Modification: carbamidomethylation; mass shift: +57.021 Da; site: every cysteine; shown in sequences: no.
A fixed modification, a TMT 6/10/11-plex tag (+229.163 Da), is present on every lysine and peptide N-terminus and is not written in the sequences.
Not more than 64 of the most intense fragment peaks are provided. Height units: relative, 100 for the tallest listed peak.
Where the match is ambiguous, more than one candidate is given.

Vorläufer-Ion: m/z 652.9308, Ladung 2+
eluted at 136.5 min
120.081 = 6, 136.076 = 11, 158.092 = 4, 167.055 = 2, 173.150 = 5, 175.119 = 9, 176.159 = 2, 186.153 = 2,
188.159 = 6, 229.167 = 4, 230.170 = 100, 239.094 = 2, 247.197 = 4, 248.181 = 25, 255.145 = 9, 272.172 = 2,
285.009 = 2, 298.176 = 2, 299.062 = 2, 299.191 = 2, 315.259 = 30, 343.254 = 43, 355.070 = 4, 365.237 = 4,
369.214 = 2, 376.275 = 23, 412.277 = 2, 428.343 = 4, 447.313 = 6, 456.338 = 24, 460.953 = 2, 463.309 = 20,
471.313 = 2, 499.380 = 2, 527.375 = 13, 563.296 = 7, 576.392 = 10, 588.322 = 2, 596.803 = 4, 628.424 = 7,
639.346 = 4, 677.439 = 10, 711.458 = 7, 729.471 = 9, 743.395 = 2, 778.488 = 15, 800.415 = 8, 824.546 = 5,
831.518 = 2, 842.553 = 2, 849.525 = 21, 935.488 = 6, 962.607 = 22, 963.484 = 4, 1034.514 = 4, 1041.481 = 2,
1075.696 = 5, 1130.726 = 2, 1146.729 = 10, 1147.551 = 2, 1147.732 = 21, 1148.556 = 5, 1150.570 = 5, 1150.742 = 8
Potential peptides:
1. IIATTLSK (secure)
Elemental formula: C54[13C]8H111N11[15N]2O16 | Precursor mass error: -0.8 ppm | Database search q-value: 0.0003 | Protein: Mitogen-activated protein kinase kinase kinase 5 (MAP3K5, Q99683) | Neutral mass: 1303.847 Da
Ions assigned: y_1 (376.275), y_2 (463.309), y_3 (576.392), y_4 (677.439), y_5 (778.488), y_6 (849.525), y_7 (962.607), b_1 (343.254), b_2 (456.338), b_3 (527.375), b_4 (628.424), b_5 (729.471), b_6 (842.553), y_6-18 (831.518), b_5-18 (711.458), b_6-18 (824.546), a_1 (315.259), a_2 (428.343), a_3 (499.380), tag ion (230.170)

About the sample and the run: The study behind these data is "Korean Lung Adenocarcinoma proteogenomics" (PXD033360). Sample: Homo sapiens. The sample: material: lung tissue; clinical group: never-smoker lung adenocarcinoma without EGFR or ALK alteration; extract: tryptic peptides, high-pH reversed-phase fraction, global proteome; fraction: 5. Proteolysis was carried out with trypsin. Measured on Q Exactive (HCD).